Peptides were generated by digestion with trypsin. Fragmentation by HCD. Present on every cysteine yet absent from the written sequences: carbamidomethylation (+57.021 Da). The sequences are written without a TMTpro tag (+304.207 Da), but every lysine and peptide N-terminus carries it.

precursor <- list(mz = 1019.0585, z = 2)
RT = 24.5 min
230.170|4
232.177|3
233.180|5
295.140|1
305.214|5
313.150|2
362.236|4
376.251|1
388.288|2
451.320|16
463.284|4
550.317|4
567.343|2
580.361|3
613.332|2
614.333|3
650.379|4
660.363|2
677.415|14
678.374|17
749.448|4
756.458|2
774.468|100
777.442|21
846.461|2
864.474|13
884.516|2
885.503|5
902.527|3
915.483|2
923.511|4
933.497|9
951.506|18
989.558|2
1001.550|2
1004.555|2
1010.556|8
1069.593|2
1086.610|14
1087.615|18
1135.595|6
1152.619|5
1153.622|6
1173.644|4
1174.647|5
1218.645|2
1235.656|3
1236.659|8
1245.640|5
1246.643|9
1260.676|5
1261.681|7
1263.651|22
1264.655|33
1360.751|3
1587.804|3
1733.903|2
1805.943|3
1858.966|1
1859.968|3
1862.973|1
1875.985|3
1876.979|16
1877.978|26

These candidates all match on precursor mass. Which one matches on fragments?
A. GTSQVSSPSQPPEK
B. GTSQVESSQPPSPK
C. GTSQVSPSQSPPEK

A - GTSQVSSPSQPPEK. Ion matches (b and y): 18 for A, 7 for B and 14 for C.

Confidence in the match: 99%
Identified fragments: 451.320 = y1; 580.361 = y2; 677.415 = y3; 774.468 = y4; 902.527 = y5; 989.558 = y6; 1086.610 = y7; 1173.644 = y8; 1260.676 = y9; 362.236 = b1; 463.284 = b2; 550.317 = b3; 678.374 = b4; 777.442 = b5; 864.474 = b6; 951.506 = b7; 1135.595 = b9; 1263.651 = b10; 756.458 = y4-H2O; 884.516 = y5-H2O; 885.503 = y5-NH3; 1069.593 = y7-NH3; 660.363 = b4-H2O; 846.461 = b6-H2O; 933.497 = b7-H2O; 1245.640 = b10-H2O; 650.379 = a4; 749.448 = a5; 923.511 = a7; 1235.656 = a10; 295.140 = int(PSQ-H2O); 313.150 = int(PSQ); 305.214 = intact tag; 1087.615 = y7 iso1; 1174.647 = y8 iso1; 1261.681 = y9 iso1; 1264.655 = b10 iso1